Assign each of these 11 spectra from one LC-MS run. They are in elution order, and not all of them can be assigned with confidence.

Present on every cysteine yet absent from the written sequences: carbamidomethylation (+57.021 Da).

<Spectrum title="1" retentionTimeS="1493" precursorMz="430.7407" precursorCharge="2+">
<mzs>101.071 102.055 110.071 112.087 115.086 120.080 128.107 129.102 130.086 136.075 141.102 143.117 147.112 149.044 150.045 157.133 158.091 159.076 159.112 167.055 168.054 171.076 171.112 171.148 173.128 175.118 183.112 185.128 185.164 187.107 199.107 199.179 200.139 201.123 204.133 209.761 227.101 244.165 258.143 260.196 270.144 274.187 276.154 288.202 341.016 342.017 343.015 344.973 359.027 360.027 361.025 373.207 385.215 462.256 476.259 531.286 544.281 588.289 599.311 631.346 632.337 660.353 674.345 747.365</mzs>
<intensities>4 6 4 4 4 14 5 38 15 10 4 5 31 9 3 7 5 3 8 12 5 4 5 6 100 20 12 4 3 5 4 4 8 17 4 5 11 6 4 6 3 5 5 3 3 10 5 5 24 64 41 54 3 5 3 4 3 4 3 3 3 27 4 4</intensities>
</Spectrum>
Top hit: SISSIPEK - 95%
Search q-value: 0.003
Cleavage: one end was not made by the enzyme
Stretches of unproven order: S1-I2, S3-I5
Assignments: 147.112 [y1], 276.154 [y2], 373.207 [y3], 660.353 [y6], 201.123 [b2], 129.102 [y1-H2O], 130.086 [y1-NH3], 258.143 [y2-H2O], 183.112 [b2-H2O], 270.144 [b3-H2O], 173.128 [a2], 102.055 [E immonium]

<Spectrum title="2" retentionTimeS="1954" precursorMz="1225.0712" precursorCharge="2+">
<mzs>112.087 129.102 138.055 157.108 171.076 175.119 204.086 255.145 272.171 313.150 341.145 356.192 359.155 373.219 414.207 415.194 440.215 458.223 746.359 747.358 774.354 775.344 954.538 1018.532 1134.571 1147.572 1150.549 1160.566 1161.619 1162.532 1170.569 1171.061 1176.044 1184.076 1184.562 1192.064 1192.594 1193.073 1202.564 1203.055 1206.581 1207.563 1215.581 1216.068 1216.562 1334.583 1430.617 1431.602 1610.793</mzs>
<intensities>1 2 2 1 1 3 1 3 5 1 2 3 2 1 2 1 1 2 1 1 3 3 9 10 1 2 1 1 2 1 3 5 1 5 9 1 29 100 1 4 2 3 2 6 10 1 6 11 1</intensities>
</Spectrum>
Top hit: RQECSIPVCGQDQVTVAM(+15.99)TPR as its M+1 isotope - 55% / RQECSIPVCGQ(+0.98)DQVTVAM(+15.99)TPR - 20% / RQ(+0.98)ECSIPVCGQDQVTVAM(+15.99)TPR - 10%
Assignments (top candidate): 175.119 [y1], 272.171 [y2], 373.219 [y3], 1018.532 [y9], 414.207 [b3], 774.354 [b6], 1430.617 [b12], 157.108 [y1-H2O], 255.145 [y2-NH3], 356.192 [y3-NH3], 954.538 [y9-CH4SO], 1610.793 [y15-CH4SO], 746.359 [a6], 1216.068 [precursor-NH3++], 112.087 [R-NH3 immonium], 747.358 [a6 isotope], 1216.562 [precursor-NH3++ isotope]

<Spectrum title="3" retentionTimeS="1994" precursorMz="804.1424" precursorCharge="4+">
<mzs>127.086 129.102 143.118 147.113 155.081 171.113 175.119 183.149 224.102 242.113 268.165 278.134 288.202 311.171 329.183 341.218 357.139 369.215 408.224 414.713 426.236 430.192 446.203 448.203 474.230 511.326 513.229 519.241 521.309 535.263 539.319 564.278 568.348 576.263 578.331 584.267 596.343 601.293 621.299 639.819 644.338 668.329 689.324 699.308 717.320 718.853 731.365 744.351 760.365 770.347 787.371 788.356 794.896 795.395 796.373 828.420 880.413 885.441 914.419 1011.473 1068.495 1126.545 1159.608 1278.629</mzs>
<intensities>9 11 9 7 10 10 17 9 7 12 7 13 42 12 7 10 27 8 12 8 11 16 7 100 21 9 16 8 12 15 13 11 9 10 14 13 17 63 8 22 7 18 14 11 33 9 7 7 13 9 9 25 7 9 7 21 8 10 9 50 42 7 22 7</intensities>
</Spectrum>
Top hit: GPSGPP(+15.99)GPDGNKGEP(+15.99)GVVGAVGTAGPSGPSGLP(+15.99)GER - 30%
Assignments: 175.119 [y1], 474.230 [y4], 644.338 [y6], 731.365 [y7], 828.420 [y8], 414.713 [y8++], 885.441 [y9], 535.263 [y11++], 1126.545 [y12], 155.081 [b2], 242.113 [b3], 717.320 [b16++], 880.413 [b20++], 718.853 [y16-H2O++], 224.102 [b3-H2O], 127.086 [a2], 329.183 [int(AVGT)], 357.139 [int(GEP(+15.99)G)], 369.215 [int(P(+15.99)GVV)], 426.236 [int(P(+15.99)GVVG)]

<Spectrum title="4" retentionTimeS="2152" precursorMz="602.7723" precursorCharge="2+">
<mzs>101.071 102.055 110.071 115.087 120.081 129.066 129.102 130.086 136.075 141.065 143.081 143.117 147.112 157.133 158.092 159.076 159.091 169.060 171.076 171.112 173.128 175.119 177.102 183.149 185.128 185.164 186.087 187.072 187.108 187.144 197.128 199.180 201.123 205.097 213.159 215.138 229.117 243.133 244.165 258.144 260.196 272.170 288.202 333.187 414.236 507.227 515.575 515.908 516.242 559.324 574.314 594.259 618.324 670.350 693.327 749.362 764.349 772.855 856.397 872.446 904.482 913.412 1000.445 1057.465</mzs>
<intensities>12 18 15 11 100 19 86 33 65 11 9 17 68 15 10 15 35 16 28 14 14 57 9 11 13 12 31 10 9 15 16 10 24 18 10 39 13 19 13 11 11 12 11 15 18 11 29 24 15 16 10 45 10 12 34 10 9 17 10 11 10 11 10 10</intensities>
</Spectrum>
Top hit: FGSGYVSGW(+31.99)GR - 85%
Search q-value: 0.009
Stretches of unproven order: G8-G10
Assignments: 175.119 [y1], 507.227 [y4], 594.259 [y5], 693.327 [y6], 856.397 [y7], 913.412 [y8], 1000.445 [y9], 1057.465 [y10], 205.097 [b2], 158.092 [y1-NH3], 177.102 [a2], 120.081 [F immonium], 136.075 [Y immonium], 159.091 [W immonium]

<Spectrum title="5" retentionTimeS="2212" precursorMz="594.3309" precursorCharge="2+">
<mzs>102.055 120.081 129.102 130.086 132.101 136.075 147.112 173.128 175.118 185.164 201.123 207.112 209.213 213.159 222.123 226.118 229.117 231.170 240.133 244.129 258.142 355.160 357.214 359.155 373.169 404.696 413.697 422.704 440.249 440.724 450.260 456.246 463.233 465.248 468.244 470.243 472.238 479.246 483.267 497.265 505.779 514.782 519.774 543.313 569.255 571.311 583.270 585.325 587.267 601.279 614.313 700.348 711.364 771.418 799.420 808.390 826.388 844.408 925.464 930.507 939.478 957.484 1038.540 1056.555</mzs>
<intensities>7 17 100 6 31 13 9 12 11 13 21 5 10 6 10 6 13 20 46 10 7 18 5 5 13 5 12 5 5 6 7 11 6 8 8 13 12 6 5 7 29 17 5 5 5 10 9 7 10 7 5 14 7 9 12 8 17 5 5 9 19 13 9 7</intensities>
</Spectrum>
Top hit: Q(+0.98)KDIDKDLVI - 99%
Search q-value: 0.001
Stretches of unproven order: Q1-K2, I4-D5, K6-D7
Assignments: 132.101 [y1], 231.170 [y2], 930.507 [y8], 258.142 [b2], 373.169 [b3], 601.279 [b5], 844.408 [b7], 422.704 [b7++], 957.484 [b8], 479.246 [b8++], 1056.555 [b9], 213.159 [y2-H2O], 240.133 [b2-H2O], 355.160 [b3-H2O], 468.244 [b4-H2O], 583.270 [b5-H2O], 711.364 [b6-H2O], 826.388 [b7-H2O], 413.697 [b7-H2O++], 939.478 [b8-H2O], 470.243 [b8-H2O++], 1038.540 [b9-H2O], 519.774 [b9-H2O++], 102.055 [a1], 585.325 [precursor-H2O++], 357.214 [int(KDI)], 359.155 [int(DKD)], 472.238 [int(KDID)]

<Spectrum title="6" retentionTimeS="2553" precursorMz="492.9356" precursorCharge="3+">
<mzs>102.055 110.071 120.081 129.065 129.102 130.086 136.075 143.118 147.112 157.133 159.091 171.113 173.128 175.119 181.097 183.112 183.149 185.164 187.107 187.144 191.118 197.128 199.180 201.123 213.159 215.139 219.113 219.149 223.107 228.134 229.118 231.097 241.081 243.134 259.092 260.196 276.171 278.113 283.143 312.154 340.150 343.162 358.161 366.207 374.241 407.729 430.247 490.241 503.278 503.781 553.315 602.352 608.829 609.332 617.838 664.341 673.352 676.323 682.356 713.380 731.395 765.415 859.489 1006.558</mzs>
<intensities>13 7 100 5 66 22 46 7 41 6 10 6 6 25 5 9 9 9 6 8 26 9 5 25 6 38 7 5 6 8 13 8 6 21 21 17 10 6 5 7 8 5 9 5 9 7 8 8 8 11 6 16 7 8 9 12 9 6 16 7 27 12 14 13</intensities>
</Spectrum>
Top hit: IEEVFKEVQ(+0.98)NLK - 85% / IEEVFKEVQN(+0.98)LK - 15%
Too few site-determining ions to place the modification firmly.
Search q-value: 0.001
Stretches of unproven order: none
Assignments (top candidate): 147.112 [y1], 260.196 [y2], 374.241 [y3], 503.278 [y4], 602.352 [y5], 731.395 [y6], 859.489 [y7], 430.247 [y7++], 1006.558 [y8], 503.781 [y8++], 553.315 [y9++], 617.838 [y10++], 682.356 [y11++], 243.134 [b2], 129.102 [y1-H2O], 130.086 [y1-NH3], 713.380 [y6-H2O], 608.829 [y10-H2O++], 609.332 [y10-NH3++], 673.352 [y11-H2O++], 215.139 [a2], 201.123 [int(EV-CO)], 228.134 [int(NL)], 229.118 [int(EV)], 231.097 [int(EE-CO)], 241.081 [int(EE-H2O)], 259.092 [int(EE)], 276.171 [int(FK)], 340.150 [int(EEV-H2O)], 343.162 [int(VQ(+0.98)N)], 358.161 [int(EEV)], 102.055 [E immonium], 120.081 [F immonium]

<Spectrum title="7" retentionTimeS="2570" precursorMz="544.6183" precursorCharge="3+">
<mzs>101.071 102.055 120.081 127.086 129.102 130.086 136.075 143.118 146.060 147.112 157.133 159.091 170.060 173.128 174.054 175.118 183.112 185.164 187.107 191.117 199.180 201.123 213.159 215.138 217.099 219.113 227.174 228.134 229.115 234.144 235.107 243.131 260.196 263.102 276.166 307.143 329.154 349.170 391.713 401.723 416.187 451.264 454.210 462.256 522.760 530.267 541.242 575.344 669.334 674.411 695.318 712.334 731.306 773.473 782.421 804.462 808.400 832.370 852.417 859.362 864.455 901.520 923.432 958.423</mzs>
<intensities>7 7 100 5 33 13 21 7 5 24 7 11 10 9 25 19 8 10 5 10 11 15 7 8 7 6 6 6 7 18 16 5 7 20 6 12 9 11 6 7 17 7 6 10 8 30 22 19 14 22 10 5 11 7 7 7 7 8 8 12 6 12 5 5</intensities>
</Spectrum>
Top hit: RGDSPW(+31.99)QVVLLDSK - 90%
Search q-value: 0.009
Stretches of unproven order: R1-D3, P5-W6
Assignments: 147.112 [y1], 234.144 [y2], 349.170 [y3], 462.256 [y4], 575.344 [y5], 674.411 [y6], 773.473 [y7], 901.520 [y8], 451.264 [y8++], 329.154 [b3], 416.187 [b4], 731.306 [b6], 859.362 [b7], 958.423 [b8], 129.102 [y1-H2O], 130.086 [y1-NH3], 101.071 [Q immonium], 159.091 [W immonium]

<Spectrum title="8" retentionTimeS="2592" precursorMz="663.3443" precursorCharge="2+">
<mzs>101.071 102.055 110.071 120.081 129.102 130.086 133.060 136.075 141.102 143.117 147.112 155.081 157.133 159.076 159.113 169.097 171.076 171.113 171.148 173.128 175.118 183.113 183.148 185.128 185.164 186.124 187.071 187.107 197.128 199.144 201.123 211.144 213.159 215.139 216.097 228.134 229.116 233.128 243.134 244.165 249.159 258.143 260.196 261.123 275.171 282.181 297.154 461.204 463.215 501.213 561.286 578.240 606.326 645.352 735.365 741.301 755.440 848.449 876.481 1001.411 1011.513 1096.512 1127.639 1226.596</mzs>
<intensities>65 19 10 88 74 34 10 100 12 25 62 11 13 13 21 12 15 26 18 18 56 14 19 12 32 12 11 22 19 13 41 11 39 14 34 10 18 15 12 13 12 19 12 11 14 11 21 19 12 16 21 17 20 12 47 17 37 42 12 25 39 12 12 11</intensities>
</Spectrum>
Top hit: VSQYIEW(+31.99)LQK - 90%
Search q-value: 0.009
Stretches of unproven order: W7-L8
Assignments: 147.112 [y1], 275.171 [y2], 606.326 [y4], 735.365 [y5], 848.449 [y6], 1011.513 [y7], 1226.596 [y9], 187.107 [b2], 129.102 [y1-H2O], 130.086 [y1-NH3], 258.143 [y2-NH3], 561.286 [y8-H2O++], 169.097 [b2-H2O], 297.154 [b3-H2O], 461.204 [b4-NH3], 159.113 [a2], 101.071 [Q immonium], 102.055 [E immonium], 136.075 [Y immonium]

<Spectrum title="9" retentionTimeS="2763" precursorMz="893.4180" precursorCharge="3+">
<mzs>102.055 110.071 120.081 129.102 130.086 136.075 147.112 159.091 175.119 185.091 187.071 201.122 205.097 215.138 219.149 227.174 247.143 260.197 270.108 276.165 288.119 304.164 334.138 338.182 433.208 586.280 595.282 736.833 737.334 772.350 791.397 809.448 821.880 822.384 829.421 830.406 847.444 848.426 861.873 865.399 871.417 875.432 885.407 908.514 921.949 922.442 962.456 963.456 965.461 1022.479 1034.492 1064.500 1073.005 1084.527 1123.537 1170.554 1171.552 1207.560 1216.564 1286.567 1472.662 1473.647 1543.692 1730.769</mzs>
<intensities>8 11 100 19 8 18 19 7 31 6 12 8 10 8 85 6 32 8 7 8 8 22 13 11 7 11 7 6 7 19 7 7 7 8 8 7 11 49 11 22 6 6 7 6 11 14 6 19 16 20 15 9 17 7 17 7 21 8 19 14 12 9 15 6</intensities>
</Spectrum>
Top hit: VFGETTNSLSVAWDHADGPVQQ(+0.98)YR - 55% / VFGETTNSLSVAWDHADGPVQ(+0.98)QYR - 40%
Too few site-determining ions to place the modification firmly.
Assignments (top candidate): 175.119 [y1], 338.182 [y2], 595.282 [y4], 791.397 [y6], 848.426 [y7], 963.456 [y8], 1034.492 [y9], 1171.552 [y10], 586.280 [y10++], 1286.567 [y11], 1472.662 [y12], 736.833 [y12++], 1543.692 [y13], 772.350 [y13++], 821.880 [y14++], 865.399 [y15++], 921.949 [y16++], 965.461 [y17++], 1022.479 [y18++], 1073.005 [y19++], 1123.537 [y20++], 1216.564 [y22++], 247.143 [b2], 304.164 [b3], 433.208 [b4], 1064.500 [y19-NH3++], 1207.560 [y22-H2O++], 219.149 [a2], 187.071 [int(GE)], 201.122 [int(SL)], 205.097 [int(FG)], 270.108 [int(DGP)], 288.119 [int(GET)], 334.138 [int(FGE)], 102.055 [E immonium], 110.071 [H immonium], 120.081 [F immonium], 136.075 [Y immonium], 159.091 [W immonium], 737.334 [y12++ isotope], 822.384 [y14++ isotope]

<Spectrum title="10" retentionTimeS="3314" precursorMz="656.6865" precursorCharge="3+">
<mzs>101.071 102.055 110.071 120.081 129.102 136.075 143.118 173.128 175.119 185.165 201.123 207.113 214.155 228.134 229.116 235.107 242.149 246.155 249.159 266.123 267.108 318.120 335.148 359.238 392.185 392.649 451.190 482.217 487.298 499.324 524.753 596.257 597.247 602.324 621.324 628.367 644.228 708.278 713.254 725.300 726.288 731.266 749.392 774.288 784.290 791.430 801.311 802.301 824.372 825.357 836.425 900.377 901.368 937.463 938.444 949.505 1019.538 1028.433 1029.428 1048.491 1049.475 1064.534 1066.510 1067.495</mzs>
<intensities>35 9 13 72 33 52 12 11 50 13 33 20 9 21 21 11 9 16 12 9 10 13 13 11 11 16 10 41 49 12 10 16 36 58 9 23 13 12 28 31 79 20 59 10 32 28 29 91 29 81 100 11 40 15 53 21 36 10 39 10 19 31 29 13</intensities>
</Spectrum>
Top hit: GLKSLEYLDLSFN(+0.98)QIAR - 98%
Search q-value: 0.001
Stretches of unproven order: G1-L5
Assignments: 175.119 [y1], 246.155 [y2], 359.238 [y3], 487.298 [y4], 602.324 [y5], 749.392 [y6], 836.425 [y7], 949.505 [y8], 1064.534 [y9], 499.324 [b5], 628.367 [b6], 791.430 [b7], 1019.538 [b9], 143.118 [a2], 101.071 [Q immonium], 102.055 [E immonium], 120.081 [F immonium], 136.075 [Y immonium]

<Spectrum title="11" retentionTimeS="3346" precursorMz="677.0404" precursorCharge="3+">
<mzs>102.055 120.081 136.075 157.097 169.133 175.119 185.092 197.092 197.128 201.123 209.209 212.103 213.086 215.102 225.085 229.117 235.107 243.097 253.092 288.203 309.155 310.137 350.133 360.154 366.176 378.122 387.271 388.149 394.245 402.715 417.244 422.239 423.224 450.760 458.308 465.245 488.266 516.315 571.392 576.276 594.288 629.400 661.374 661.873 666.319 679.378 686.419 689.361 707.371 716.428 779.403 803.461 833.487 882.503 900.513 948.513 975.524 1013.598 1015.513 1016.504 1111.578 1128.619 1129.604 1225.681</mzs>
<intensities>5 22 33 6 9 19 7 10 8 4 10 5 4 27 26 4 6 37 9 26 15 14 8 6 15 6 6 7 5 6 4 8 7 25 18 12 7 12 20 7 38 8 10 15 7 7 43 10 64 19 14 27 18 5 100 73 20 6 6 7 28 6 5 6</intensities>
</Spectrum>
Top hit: N(+0.98)HLVEIPPN(+0.98)LPSSLVELR - 95%
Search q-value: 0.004
Stretches of unproven order: N1-H2
Assignments: 175.119 [y1], 288.203 [y2], 417.244 [y3], 516.315 [y4], 629.400 [y5], 716.428 [y6], 803.461 [y7], 900.513 [y8], 450.760 [y8++], 1013.598 [y9], 1128.619 [y10], 1225.681 [y11], 661.873 [y12++], 253.092 [b2], 366.176 [b3], 465.245 [b4], 594.288 [b5], 707.371 [b6], 402.715 [b7++], 1016.504 [b9], 882.503 [y8-H2O], 576.276 [b5-H2O], 689.361 [b6-H2O], 1111.578 [b10-H2O], 679.378 [a6], 157.097 [int(PS-CO)], 185.092 [int(PS)], 201.123 [int(SL)], 213.086 [int(PN(+0.98))], 229.117 [int(VE)], 310.137 [int(PPN(+0.98))], 423.224 [int(IPPN(+0.98))], 102.055 [E immonium]

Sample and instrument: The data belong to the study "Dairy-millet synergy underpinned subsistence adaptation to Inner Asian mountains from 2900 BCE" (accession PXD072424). In terms of species, the sample is from Homo sapiens. Dental calculus (5–10 mg) demineralized in 0.5 M EDTA, lysed in SDS/DTT buffer, FASP with urea washes, iodoacetamide alkylation, overnight trypsin digestion, C18 StageTip cleanup; label-free LC-MS/MS on a Q Exactive HF-X. The sample: material: dental calculus; extract: EDTA demineralization, FASP tryptic digest. Cleavage enzyme: trypsin.